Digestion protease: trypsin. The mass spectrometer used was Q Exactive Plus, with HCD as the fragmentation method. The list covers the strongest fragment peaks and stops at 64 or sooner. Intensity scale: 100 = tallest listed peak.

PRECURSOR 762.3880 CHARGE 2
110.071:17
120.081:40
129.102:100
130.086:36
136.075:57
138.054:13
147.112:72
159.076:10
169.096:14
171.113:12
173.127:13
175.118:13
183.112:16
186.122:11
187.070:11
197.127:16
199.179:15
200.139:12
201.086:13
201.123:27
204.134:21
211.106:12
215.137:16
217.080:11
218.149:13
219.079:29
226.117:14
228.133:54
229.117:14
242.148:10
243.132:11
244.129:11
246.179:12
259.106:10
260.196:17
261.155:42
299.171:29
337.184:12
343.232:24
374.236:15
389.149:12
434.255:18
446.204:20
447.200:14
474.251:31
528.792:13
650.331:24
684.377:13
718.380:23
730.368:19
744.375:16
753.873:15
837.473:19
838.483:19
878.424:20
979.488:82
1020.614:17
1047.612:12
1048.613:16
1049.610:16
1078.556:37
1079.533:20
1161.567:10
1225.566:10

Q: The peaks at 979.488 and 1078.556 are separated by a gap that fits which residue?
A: Gap 99.068: valine (V), residue mass 99.068.

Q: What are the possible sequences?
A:
- LNAM[Oxidation]VTDITDSTVK (almost certain)

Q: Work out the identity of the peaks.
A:
* 147.11 = y1 +K
* 246.18 = y2 +V
* 434.26 = y4 +ST
* 650.33 = y6 +TD
* 979.49 = y9 +TDI
* 1078.56 = y10 +V
* 228.13 = b2 +LN
* 299.17 = b3 +A
* 446.20 = b4 +M[Oxidation]
* 129.10 = y1-H2O
* 130.09 = y1-NH3
* 211.11 = b2-NH3
* 200.14 = a2
* 753.87 = precursor-NH3^2

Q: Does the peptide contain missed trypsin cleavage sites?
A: Zero missed sites.